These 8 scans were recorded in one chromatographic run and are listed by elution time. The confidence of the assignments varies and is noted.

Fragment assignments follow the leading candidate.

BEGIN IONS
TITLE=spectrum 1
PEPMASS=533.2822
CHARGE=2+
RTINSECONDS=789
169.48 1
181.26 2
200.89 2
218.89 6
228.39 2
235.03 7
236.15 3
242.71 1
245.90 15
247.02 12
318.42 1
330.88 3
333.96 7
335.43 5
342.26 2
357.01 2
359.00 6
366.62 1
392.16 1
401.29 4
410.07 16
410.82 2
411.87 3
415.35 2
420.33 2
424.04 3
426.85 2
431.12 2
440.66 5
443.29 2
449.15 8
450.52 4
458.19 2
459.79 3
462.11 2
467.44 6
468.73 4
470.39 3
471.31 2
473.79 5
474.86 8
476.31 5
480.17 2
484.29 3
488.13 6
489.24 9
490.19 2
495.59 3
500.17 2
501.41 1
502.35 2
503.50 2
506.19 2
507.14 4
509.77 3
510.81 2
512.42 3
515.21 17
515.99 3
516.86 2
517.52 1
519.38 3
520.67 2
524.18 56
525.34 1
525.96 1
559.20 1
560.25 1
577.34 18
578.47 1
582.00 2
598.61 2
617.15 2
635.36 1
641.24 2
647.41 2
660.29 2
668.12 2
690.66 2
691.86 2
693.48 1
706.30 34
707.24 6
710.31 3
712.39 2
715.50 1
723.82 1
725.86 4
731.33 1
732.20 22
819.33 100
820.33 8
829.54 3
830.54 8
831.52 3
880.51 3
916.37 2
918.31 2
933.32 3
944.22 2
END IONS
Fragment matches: 507.14 y5, 732.20 y7 +PQ, 819.33 y8 +S, 410.07 y8++, 333.96 b3 +FVS, 431.12 b4 +P, 489.24 y5-H2O, 524.18 prec-H2O++, 820.33 y8 isotope
Peptide: FVSPQTTSAK
Confidence: leaning

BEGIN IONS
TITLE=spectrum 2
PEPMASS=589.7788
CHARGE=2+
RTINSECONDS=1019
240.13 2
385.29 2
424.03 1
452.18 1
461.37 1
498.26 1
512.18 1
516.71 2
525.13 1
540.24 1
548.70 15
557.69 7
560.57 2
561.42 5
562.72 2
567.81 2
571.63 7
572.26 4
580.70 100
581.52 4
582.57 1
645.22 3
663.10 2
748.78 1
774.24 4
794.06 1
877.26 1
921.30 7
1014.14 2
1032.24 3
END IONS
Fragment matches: none
Peptide: not identified

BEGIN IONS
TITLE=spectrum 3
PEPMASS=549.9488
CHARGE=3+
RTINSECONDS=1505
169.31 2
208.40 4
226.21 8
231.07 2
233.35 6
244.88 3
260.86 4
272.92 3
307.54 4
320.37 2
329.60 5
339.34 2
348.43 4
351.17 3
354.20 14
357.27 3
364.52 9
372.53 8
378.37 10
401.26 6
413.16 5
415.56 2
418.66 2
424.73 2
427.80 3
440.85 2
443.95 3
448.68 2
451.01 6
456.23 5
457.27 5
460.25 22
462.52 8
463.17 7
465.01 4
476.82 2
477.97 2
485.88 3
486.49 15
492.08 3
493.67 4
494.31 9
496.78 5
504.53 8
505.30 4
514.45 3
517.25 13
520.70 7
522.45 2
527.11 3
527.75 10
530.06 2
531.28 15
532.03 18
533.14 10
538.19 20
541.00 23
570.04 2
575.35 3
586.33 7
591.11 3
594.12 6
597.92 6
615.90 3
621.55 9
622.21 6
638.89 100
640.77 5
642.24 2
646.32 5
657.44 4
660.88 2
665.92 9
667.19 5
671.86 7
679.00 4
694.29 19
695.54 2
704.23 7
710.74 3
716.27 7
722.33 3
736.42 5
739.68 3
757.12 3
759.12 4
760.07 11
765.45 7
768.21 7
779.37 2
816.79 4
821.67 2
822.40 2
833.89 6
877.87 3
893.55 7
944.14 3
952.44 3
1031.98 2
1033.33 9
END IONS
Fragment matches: 575.35 y5, 704.23 y6 +E, 517.25 y9++ +LSK, 638.89 y11++ +PF, 760.07 y13++ +NQ, 354.20 b3-H2O, 460.25 y4 or y8++, 694.29 y12-NH3++ or y12-H2O++
Peptide: ENQPFLSKEDLATR
Confidence: tentative

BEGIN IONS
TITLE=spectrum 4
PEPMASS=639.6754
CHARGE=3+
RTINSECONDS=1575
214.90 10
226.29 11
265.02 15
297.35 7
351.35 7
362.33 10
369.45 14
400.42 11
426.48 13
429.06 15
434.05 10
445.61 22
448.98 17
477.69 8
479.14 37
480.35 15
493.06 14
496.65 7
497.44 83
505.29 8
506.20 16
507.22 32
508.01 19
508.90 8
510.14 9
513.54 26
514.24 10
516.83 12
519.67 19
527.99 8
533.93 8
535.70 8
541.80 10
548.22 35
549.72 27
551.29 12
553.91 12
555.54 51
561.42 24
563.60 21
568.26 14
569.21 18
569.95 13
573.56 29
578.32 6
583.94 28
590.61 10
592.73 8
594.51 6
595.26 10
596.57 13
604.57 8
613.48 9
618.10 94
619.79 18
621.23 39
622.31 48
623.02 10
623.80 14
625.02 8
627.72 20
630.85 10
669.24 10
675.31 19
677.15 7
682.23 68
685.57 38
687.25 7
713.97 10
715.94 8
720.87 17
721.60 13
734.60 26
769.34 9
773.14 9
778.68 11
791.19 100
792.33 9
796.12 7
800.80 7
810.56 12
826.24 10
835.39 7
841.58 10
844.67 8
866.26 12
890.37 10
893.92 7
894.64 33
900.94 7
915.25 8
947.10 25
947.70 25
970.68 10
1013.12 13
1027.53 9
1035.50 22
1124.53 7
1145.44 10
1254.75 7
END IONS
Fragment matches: none
Peptide: unidentified

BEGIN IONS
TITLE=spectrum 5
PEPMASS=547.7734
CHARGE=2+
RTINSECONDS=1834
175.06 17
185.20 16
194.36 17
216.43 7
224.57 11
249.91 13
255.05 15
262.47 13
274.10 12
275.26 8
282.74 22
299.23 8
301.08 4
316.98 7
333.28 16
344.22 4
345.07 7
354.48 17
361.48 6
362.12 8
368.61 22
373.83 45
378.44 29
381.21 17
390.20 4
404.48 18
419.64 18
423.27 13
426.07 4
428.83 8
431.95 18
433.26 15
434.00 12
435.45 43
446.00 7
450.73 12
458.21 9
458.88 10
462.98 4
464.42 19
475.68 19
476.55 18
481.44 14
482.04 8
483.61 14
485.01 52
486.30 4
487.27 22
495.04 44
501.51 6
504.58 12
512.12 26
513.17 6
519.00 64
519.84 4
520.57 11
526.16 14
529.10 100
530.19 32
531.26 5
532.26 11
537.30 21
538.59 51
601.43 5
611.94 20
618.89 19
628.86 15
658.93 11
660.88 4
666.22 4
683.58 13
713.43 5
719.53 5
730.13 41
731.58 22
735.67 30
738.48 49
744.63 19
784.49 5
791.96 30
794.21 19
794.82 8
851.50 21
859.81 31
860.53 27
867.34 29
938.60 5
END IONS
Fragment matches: none
Peptide: unassigned

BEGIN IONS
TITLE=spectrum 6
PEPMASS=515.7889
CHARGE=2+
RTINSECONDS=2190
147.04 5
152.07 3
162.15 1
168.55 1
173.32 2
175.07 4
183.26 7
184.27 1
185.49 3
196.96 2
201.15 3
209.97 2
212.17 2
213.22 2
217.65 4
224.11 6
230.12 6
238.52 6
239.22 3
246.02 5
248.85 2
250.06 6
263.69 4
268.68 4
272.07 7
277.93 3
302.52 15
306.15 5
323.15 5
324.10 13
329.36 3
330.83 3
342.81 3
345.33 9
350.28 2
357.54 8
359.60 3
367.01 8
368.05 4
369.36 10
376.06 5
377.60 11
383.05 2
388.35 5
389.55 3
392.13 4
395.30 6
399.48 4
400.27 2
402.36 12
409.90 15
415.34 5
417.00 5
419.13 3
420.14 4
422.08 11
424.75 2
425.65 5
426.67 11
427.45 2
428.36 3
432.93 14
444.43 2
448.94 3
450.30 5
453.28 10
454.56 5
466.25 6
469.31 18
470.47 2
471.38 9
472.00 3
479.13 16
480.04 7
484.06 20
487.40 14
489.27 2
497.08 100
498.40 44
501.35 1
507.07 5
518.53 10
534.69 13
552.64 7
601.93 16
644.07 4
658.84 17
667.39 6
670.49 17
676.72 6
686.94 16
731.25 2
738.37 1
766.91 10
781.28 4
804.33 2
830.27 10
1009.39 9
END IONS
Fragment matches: none
Peptide: unassigned

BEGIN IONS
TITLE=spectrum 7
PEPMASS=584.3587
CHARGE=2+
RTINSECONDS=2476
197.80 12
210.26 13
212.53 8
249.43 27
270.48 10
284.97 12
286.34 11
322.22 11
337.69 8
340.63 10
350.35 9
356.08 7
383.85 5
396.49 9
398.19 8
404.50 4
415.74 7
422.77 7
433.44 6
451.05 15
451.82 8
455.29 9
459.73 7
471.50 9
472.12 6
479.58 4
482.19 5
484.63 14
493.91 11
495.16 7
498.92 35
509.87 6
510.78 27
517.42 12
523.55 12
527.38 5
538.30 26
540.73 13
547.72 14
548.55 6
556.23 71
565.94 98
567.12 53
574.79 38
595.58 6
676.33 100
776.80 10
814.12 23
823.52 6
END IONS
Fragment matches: none
Peptide: not identified

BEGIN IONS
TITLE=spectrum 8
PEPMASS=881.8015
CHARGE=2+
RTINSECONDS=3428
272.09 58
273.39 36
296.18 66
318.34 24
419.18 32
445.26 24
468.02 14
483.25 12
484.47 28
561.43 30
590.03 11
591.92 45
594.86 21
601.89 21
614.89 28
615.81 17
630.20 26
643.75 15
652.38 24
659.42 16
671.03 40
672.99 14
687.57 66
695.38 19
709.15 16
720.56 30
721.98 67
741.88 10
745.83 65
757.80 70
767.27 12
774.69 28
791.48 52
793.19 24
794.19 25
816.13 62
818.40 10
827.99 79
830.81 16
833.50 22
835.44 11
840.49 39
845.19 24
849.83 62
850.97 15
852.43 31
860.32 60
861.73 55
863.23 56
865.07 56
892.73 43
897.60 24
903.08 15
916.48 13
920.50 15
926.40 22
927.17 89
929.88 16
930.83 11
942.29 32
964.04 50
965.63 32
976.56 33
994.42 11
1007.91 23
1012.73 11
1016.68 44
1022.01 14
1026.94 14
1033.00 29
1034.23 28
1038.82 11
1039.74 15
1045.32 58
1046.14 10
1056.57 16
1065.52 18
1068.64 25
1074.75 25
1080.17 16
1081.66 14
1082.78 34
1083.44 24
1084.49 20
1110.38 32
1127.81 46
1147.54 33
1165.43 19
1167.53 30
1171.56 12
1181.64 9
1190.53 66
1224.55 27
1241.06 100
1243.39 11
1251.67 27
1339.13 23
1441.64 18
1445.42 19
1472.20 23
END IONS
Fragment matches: none
Peptide: unidentified

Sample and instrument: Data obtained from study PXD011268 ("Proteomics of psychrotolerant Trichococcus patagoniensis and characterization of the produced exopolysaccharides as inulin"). Sample source (organism): Trichococcus patagoniensis. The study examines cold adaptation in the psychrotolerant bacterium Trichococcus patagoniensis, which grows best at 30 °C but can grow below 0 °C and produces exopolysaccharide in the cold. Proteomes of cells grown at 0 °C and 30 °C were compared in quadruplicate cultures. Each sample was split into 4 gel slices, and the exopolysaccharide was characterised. Recorded for this sample: strain: DSM 18806T; material: cells; treatment: growth at 30 °C; extract: French press lysate, in-gel tryptic digest; fraction: gel slice d. Proteolytic enzyme: trypsin. The instrument was LTQ Orbitrap, and the fragmentation method was CID. Fragment masses are of low resolution, good to about 0.5 m/z.